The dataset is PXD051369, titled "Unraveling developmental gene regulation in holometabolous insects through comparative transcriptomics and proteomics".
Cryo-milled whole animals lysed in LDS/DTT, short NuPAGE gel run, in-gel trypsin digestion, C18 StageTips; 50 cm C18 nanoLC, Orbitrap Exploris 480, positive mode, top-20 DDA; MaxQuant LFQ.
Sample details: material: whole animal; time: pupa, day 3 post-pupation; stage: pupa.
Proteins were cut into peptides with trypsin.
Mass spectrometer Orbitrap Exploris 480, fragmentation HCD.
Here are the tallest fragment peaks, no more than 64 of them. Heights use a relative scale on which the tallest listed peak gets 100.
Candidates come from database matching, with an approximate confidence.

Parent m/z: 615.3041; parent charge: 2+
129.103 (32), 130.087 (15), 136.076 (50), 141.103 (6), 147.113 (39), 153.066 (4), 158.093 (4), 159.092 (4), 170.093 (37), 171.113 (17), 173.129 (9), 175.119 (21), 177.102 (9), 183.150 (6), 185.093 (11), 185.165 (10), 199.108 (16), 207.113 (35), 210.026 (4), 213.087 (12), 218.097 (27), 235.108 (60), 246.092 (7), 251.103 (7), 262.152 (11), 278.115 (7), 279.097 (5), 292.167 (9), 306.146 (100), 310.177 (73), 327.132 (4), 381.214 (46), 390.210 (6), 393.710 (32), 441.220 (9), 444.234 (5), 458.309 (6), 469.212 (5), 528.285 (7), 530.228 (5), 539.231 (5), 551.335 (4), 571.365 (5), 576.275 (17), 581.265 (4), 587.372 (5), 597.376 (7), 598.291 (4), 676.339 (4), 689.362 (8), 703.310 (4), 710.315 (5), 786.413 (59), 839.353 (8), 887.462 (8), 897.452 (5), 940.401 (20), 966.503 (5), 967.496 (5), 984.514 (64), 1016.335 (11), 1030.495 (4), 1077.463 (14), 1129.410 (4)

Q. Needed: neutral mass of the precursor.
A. From (m/z − 1.00728) × 2 we get 1228.594 Da.

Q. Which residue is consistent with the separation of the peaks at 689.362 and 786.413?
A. Spacing 97.051 -> proline (P), residue mass 97.053.

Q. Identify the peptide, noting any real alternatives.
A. NMPTPLGEGGTR
Probability: 0.99

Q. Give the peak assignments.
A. 158.093 [y1-NH3]; 175.119 [y1]; 218.097 [a2]; 246.092 [b2]; 390.210 [y4]; 393.710 [y8^2]; 444.234 [y9^2]; 576.275 [y6]; 689.362 [y7]; 786.413 [y8]; 887.462 [y9]; 966.503 [y10-H2O]; 967.496 [y10-NH3]; 984.514 [y10]

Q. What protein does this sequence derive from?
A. Hemolin (A0A8R2R804), residues 1436 to 1447 (other genes whose proteins hold it: 9).

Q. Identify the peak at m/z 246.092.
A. You are looking at b2 at m/z 246.092, which corresponds to the first 2 residues (NM), charge 1+.

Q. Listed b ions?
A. b2.